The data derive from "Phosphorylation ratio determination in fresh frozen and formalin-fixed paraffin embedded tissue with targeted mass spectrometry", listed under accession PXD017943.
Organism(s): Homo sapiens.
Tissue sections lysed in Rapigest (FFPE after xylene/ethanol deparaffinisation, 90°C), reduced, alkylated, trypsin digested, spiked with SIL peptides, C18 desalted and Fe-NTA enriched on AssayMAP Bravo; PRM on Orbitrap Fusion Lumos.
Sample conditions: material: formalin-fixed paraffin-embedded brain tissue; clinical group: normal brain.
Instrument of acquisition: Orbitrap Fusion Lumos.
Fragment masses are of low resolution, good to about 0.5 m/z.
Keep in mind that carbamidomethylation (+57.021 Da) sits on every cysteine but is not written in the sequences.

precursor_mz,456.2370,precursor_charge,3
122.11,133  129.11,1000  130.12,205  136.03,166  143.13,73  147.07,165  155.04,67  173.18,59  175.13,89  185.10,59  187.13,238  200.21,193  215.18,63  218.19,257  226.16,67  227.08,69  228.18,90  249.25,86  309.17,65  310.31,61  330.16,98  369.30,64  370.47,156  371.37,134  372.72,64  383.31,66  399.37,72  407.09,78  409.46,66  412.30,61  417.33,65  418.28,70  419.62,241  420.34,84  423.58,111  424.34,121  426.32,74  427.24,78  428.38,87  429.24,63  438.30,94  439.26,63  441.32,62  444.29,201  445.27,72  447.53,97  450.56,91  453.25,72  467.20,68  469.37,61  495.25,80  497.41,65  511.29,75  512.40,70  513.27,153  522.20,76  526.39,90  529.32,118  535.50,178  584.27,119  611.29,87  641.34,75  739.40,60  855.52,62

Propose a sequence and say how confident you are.
AKTLDVKS(ph)PEAK
Reliability: 0.99
Other candidates: none close

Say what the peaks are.
mz,ion
129.11,y1-H2O
147.07,y1
200.21,b2
218.19,y2
330.16,y3-NH3
370.47,y6++ or b7-NH3++
419.62,y7++
423.58,precursor-H3PO4+++
426.32,y4-H2O
428.38,y8-H3PO4++
444.29,y4
445.27,y4 M+1
450.56,precursor-H2O+++
513.27,y5-H3PO4
526.39,b10-H3PO4++
529.32,b5
535.50,y10-H3PO4++
584.27,y10++
611.29,y5
641.34,y6-H3PO4
739.40,y6
855.52,y8-H3PO4